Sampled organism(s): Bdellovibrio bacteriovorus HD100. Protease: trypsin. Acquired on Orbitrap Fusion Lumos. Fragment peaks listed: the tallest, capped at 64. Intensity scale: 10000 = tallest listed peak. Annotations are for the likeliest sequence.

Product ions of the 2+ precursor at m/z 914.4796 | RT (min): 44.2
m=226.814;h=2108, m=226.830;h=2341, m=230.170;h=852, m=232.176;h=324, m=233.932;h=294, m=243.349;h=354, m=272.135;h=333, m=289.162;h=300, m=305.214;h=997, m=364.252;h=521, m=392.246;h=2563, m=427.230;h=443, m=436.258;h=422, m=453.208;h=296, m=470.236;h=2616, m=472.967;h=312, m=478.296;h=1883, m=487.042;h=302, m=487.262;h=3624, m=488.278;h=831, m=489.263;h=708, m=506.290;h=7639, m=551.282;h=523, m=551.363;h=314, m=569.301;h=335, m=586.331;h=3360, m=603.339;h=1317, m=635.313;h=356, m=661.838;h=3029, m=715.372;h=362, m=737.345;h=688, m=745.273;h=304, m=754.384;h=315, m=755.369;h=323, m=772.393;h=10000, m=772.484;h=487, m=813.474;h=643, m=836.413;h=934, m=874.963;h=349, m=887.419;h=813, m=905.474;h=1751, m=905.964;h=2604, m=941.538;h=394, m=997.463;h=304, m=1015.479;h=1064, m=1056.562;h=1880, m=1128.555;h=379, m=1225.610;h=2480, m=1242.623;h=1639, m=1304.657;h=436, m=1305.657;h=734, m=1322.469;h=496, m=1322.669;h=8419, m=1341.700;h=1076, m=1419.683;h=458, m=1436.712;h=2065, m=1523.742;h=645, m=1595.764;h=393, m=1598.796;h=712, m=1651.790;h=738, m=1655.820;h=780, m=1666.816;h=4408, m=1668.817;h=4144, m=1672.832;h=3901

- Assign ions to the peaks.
  289.162 y(2) +NR; 487.262 y(4) +PT; 586.331 y(5) +V; 715.372 y(6) +E; 772.393 y(7) +G; 887.419 y(8) +D; 1015.479 y(9) +Q; 1128.555 y(10) +L; 1225.610 y(11) +P; 1322.669 y(12) +P; 661.838 y(12)++; 1436.712 y(13) +N; 392.246 b(1) +(tmtpro)-S; 506.290 b(2) +N; 603.339 b(3) +P; 813.474 b(5) +PL; 941.538 b(6) +Q; 1056.562 b(7) +D; 1242.623 b(9) +GE; 1341.700 b(10) +V; 272.135 y(2)-NH3; 470.236 y(4)-NH3; 569.301 y(5)-NH3; 754.384 y(7)-H2O; 755.369 y(7)-NH3; 997.463 y(9)-H2O; 1304.657 y(12)-H2O; 1419.683 y(13)-NH3; 488.278 b(2)-H2O; 489.263 b(2)-NH3; 364.252 a(1); 478.296 a(2); 905.474 p-H2O++; 905.964 p-NH3++; 436.258 int(PPLQ); 551.282 int(PPLQD); 305.214 cleaved tag

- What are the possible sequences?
  1. (tmtpro)-SNPPLQDGEVPTNR, secure

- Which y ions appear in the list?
  y2, y4, y5, y6, y7, y8, y9, y10, y11, y12 and y13.

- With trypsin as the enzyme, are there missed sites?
  Zero.

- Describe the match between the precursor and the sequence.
  Theory gives m/z 914.4796; the error is then 0.0 ppm.

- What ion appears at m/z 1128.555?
  m/z 1128.555 corresponds to y(10), i.e. the last 10 residues (LQDGEVPTNR), charge 1+.